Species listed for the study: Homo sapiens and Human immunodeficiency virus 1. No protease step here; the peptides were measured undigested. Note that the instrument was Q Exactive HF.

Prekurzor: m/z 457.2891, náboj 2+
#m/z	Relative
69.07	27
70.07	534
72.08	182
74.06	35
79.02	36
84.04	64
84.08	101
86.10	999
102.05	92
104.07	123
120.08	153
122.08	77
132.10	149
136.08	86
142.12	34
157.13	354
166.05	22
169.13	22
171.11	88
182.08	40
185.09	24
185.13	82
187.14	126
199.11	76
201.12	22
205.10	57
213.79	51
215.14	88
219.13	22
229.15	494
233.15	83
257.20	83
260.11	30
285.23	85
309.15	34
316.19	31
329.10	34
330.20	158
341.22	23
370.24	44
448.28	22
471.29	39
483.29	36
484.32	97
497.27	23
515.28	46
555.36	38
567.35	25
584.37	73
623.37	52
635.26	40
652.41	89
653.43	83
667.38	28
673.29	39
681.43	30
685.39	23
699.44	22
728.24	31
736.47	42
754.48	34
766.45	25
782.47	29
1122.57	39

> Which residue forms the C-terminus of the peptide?
Leucine or isoleucine, symbol L/I.

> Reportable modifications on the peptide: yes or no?
No, there is none to report.

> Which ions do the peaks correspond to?
70.07 is Imm-P | 74.06 is Imm-T | 84.04 is Imm-Q-NH3 | 84.08 is Imm-K-NH3 | 86.10 is Imm-L/I | 132.10 is y1+ | 171.11 is internal PT-CO | 187.14 is a2+ | 199.11 is internal PT | 215.14 is b2+ | 233.15 is y2+ | 330.20 is y3+ | 341.22 is b6++ | 370.24 is internal KQL | 448.28 is precursor-H2O++ | 471.29 is b4+ | 567.35 is b5-NH3+ | 584.37 is b5+ | 653.43 is a6+ | 681.43 is b6+ | 699.44 is y6+ | 754.48 is a7+ | 782.47 is b7+

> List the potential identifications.
LTKQLPTL (very high, 98%)

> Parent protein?
Thioredoxin-related transmembrane protein 2 (TMX2, Q9Y320, Homo sapiens), residues 213 to 220.

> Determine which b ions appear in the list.
b2, b4, b5, b6 and b7.

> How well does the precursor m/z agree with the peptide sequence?
Taking 457.2895 as the calculated m/z, the error equals -0.8 ppm.